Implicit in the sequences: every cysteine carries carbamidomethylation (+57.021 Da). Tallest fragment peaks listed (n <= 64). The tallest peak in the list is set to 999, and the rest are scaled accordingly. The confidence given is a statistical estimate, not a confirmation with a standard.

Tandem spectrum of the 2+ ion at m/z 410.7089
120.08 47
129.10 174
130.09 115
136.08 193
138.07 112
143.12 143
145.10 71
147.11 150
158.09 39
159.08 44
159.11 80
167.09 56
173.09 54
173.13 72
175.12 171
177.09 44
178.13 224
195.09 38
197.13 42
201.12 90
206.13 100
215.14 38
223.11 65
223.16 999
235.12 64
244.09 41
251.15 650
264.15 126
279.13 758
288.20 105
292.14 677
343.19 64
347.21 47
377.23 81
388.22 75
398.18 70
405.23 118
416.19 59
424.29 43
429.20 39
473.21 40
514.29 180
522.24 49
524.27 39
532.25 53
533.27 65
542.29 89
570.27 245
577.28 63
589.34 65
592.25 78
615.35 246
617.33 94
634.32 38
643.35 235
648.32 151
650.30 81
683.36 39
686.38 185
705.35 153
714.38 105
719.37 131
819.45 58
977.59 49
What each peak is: 279.13 -> y2, 416.19 -> y3, 473.21 -> y4, 570.27 -> y5, 683.36 -> y6, 251.15 -> b2, 405.23 -> b4, 542.29 -> b5, 398.18 -> y3-H2O, 223.16 -> a2, 377.23 -> a4, 514.29 -> a5, 292.14 -> internal PGH, 136.08 -> immonium Y
Best match: HLPGHPY
Est. probability: 98%
Share of listed intensity explained: 48%; Cleavages seen: 5 of 6; Protein: Tyrosine-protein kinase BAZ1B (Baz1b, Q9Z277); Organism: Mus musculus; Measured neutral mass: 819.403 Da; Specificity: one end was not made by the enzyme

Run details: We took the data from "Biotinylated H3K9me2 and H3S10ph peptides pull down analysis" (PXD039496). The sample was taken from Mus musculus. Experimental condition: strain: EGFP-SSC cell line; material: spermatogonial stem cell lysate; time: 48 h differentiation co-culture; extract: biotin-streptavidin peptide pull-down, on-bead digest. Proteins were subjected to digestion with trypsin. Acquisition was done on Orbitrap Fusion Lumos. These are deconvoluted peaks, so an ion of higher charge, the precursor included, can appear at its 1+ m/z.